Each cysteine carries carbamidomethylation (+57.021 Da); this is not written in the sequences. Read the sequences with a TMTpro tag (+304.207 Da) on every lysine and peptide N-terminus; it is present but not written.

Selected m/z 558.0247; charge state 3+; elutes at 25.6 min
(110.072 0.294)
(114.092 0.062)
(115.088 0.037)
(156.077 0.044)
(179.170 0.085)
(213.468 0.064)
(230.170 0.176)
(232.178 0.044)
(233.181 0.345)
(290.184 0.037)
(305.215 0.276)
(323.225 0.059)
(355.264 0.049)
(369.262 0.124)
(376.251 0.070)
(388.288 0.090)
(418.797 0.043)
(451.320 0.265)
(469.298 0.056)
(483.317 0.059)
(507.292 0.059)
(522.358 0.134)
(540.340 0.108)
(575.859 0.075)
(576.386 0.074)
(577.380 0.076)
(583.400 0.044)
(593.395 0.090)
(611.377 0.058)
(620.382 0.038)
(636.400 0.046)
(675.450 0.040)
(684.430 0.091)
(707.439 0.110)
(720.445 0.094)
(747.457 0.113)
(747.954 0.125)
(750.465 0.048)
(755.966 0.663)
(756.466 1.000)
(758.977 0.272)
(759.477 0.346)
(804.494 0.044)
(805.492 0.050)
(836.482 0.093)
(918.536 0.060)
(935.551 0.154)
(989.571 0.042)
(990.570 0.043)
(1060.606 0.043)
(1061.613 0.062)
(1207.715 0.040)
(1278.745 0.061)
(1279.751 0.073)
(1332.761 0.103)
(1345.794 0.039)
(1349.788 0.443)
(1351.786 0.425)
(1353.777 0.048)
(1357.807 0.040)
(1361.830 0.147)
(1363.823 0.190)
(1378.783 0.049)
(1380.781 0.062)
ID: KVENAAK (99%)
Calculated mass: 1671.0501 Da
Error: +1.3 ppm
Intensity explained: 19%
Bonds covered: 6 of 6
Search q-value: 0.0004
From protein: Spliceosome-associated protein CWC27 homolog (CWC27, Q6UX04)
Location: 334-340
Neutral mass: 1671.052 Da
Stretches of unproven order: none
Interpreted peaks: 451.32 [y1], 522.36 [y2], 593.40 [y3], 707.44 [y4], 836.48 [y5], 935.55 [y6], 369.26 [b1(2+)], 418.80 [b2(2+)], 483.32 [b3(2+)], 540.34 [b4(2+)], 575.86 [b5(2+)], 611.38 [b6(2+)], 305.22 [intact tag]

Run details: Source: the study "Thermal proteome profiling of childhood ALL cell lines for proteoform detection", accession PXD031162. The specimen is from Homo sapiens. Sample details: material: cells; health: childhood B cell precursor acute lymphoblastic leukemia; extract: soluble protein after heat treatment; fraction: 55. The digesting enzyme was trypsin. For these measurements the instrument was Q Exactive HF and fragmentation was done by HCD.